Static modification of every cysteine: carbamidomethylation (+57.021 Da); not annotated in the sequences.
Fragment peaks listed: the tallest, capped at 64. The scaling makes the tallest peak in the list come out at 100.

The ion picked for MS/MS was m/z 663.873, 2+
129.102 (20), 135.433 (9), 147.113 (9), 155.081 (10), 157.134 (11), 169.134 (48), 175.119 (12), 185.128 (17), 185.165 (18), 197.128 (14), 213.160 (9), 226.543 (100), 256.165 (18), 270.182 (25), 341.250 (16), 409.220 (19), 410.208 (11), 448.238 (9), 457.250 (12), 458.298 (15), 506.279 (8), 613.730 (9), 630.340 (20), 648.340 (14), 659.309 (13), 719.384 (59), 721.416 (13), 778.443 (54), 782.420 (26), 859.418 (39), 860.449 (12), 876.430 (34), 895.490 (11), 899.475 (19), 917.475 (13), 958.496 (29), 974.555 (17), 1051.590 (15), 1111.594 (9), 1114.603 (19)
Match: VLGVVSISDQPGR
ID confidence: 0.99
Runners-up: none
Mods: none | Intensity explained: 23% | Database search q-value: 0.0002 | Source protein: Aminoglycoside phosphotransferase domain-containing protein (FOMPIDRAFT_1019415, S8F0Y1) | Measured neutral mass: 1325.731 Da | Stretches of unproven order: V1-L2, S6-I7, S8-D9, Q10-G12
Assigned peaks:
y1	175.119
a2	185.165
b2	213.160
internal GVV	256.165
b3	270.182
y4	457.250
y6	659.309
y8	859.418
y9	958.496
y11	1114.603

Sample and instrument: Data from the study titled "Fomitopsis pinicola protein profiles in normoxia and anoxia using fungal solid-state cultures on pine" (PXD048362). The sample under study is from Fomitopsis pinicola. Proteins were proteolysed with trypsin. Analysis was carried out on Orbitrap Exploris 480.